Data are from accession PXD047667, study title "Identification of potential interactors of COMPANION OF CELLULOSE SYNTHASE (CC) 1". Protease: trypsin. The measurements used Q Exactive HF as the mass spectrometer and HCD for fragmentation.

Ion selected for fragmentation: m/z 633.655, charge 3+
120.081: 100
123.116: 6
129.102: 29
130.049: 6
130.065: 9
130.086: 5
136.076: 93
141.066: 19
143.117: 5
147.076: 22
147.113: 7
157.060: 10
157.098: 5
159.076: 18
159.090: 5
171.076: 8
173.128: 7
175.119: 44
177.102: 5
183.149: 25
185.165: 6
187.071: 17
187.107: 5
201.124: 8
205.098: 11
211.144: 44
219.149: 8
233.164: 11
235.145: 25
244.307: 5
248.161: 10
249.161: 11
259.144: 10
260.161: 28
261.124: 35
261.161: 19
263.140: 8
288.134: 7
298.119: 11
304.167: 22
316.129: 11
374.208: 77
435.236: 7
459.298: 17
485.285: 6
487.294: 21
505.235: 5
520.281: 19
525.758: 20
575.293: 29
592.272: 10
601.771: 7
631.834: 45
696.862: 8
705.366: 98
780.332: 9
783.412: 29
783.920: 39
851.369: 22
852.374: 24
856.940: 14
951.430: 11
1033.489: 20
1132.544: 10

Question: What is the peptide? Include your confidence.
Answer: GEFGVFLVSNGSNRPYR
Estimated confidence: near certain, 99%

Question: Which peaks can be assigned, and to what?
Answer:
- 120.081: immonium F
- 136.076: immonium Y
- 631.834: y11++
- 175.119: y1+
- 783.920: y14++ isotope
- 261.124: int(PY)
- 575.293: y10++
- 783.412: y14++
- 129.102: int(GV-CO)
- 304.167: int(FGV)
- 1033.489: b10-NH3+
- 525.758: y9++
- 261.161: int(FL)
- 159.076: a2+
- 459.298: int(VFLV)
- 187.071: b2+
- 856.940: y15++
- 233.164: int(FL-CO)
- 316.129: b3-H2O+
- 205.098: int(FG)
- 1132.544: y10-NH3+
- 696.862: y12-NH3++
- 435.236: y3+
- 177.102: int(FG-CO)
- 187.107: int(VS)
- 157.098: int(GV)

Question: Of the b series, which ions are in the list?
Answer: b2.

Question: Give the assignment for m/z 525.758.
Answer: Ion y9++ is the peak at m/z 525.758: the last 9 residues (SNGSNRPYR), charge 2+.

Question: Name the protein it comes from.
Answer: NADH dehydrogenase [ubiquinone] iron-sulfur protein 2 (NAD7, P93306), residues 336 to 352; it is shared, with other genes numbering 2.

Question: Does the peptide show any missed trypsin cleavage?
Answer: None present.